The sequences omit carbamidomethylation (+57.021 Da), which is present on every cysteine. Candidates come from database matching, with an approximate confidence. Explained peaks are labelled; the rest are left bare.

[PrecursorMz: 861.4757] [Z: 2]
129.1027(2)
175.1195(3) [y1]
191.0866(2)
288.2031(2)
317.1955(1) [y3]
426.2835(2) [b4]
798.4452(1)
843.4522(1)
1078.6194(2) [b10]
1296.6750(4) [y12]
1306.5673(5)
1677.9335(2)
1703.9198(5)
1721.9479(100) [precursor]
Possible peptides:
1. LGVRPVFTAHPTEAAR (0.90)
Mods: none; Elemental formula: C77H124N24O21; Theoretical neutral mass: 1720.9373 Da; Matched intensity: 84%; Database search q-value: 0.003; Source protein: Phosphoenolpyruvate carboxylase (ppc, A0ABY3Z4W4); Residues: 142-157; Protein's organism: Streptomyces rimosus; Cleavage: one end was not made by the enzyme; Order not shown by the fragments: L1-R4, P5-H10, P11-E13

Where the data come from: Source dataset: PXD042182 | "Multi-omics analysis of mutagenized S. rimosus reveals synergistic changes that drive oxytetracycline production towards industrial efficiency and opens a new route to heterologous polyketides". This sample is of Streptomyces rimosus subsp. rimosus origin. Recorded for this sample: material: cells. Peptides were produced with trypsin as the protease. Analysis was carried out on Q Exactive HF. Fragment peaks have been charge-reduced to 1+ wherever their charge could be determined.